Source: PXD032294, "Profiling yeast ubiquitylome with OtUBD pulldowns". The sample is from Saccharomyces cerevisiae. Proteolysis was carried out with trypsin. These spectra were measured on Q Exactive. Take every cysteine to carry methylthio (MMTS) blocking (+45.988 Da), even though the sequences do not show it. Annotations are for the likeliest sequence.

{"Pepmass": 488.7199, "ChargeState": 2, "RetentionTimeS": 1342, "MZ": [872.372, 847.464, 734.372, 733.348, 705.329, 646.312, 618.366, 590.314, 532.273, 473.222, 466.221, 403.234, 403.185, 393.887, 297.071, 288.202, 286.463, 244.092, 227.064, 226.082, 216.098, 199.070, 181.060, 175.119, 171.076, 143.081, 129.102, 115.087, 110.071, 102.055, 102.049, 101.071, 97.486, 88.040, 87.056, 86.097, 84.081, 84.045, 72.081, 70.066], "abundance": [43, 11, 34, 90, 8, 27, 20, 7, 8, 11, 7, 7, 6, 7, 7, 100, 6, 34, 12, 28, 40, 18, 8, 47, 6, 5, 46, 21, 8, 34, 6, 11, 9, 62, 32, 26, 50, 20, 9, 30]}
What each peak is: y2 at 288.202; y6 at 733.348; imm(D) at 88.040; y1 at 175.119; a2 at 216.098; imm(E) at 102.055; b2 at 244.092; a1 at 87.056; b2-H2O at 226.082; y5 at 646.312; imm(L/I) at 86.097; imm(E-H2O) at 84.045; b2-NH3 at 227.064; y4 at 532.273; y3 at 403.234
Putative peptide: NESNEDIR
Match confidence: firm
PTMs: none | Calculated monoisotopic mass: 975.4258 Da | Mass error: -0.5 ppm | Cleavages seen: 6 of 7 | Protein match: ADP-ribosylation factor guanine nucleotide-exchange factor SEC7 (SEC7, P11075) | Protein's organism: Saccharomyces cerevisiae | Order not shown by the fragments: N1-E2